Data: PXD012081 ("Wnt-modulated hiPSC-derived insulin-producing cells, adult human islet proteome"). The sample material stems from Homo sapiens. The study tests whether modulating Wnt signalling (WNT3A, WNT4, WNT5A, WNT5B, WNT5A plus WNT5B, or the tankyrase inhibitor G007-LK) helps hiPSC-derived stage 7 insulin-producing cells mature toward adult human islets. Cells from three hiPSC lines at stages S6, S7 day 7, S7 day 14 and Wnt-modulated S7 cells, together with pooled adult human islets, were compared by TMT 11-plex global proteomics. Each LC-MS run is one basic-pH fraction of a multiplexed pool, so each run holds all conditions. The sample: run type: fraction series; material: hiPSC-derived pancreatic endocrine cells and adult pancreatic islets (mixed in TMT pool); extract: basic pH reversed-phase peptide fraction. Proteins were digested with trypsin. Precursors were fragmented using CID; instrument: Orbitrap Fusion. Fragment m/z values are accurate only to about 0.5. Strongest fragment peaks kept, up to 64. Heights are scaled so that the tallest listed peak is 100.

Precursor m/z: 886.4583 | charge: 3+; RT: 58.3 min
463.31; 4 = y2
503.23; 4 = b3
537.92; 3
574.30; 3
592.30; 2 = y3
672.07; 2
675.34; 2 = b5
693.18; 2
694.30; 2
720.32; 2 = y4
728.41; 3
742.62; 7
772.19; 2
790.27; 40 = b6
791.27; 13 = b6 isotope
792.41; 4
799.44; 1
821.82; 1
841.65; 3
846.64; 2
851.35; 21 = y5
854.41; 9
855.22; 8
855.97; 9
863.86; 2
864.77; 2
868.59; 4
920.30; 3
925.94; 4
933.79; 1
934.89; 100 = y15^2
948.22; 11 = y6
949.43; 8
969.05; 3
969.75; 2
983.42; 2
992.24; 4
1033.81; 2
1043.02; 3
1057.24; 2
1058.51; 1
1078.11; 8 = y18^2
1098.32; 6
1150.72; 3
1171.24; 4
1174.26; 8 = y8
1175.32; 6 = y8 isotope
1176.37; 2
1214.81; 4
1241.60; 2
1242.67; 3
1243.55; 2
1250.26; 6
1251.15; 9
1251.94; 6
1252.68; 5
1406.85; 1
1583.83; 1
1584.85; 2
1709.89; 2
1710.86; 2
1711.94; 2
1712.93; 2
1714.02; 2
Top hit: [TMT6plex]-SGEATDGARPQALPEPMQESK[TMT6plex]
Probability: 0.99
Lower-ranked matches: none
Molecular formula: C106[13C]8H187N29[15N]2O39S
Theoretical neutral mass: 2656.3532 Da
Mass error: -0.1 ppm
Matched intensity: 57%
Bond coverage: 9 of 20
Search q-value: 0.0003
Protein: Chromogranin-A (CHGA, P10645)
Location: 142-162
Organism: Homo sapiens
Neutral mass: 2656.353 Da